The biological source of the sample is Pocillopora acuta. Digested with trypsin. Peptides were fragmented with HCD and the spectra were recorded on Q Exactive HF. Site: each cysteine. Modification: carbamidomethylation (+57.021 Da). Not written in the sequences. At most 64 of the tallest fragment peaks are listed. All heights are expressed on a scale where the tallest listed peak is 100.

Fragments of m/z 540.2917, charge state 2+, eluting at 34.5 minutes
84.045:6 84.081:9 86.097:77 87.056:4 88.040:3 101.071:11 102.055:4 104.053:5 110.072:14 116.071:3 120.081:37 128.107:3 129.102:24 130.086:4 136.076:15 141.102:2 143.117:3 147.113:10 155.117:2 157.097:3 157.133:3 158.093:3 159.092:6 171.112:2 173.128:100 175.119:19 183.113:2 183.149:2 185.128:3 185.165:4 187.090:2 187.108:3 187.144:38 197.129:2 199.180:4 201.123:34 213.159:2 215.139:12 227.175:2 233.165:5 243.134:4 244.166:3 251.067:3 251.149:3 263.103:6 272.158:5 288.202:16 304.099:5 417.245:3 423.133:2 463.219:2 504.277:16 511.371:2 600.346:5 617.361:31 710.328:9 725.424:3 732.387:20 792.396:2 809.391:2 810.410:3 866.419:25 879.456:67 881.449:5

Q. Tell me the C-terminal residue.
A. R (arginine).

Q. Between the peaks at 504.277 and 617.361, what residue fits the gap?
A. Gap 113.084: leucine or isoleucine (L/I), residue mass 113.084.

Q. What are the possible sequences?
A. TVFDISLER, 99%

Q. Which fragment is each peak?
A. 175.119 [y1 +R], 417.245 [y3 +LE], 504.277 [y4 +S], 617.361 [y5 +I], 732.387 [y6 +D], 879.456 [y7 +F], 201.123 [b2 +TV], 463.219 [b4 +FD], 158.093 [y1-NH3], 183.113 [b2-H2O], 173.128 [a2], 215.139 [int LE-CO], 243.134 [int LE], 263.103 [int FD], 84.045 [imm(E-H2O)], 86.097 [imm(L/I)], 88.040 [imm(D)], 102.055 [imm(E)], 120.081 [imm(F)]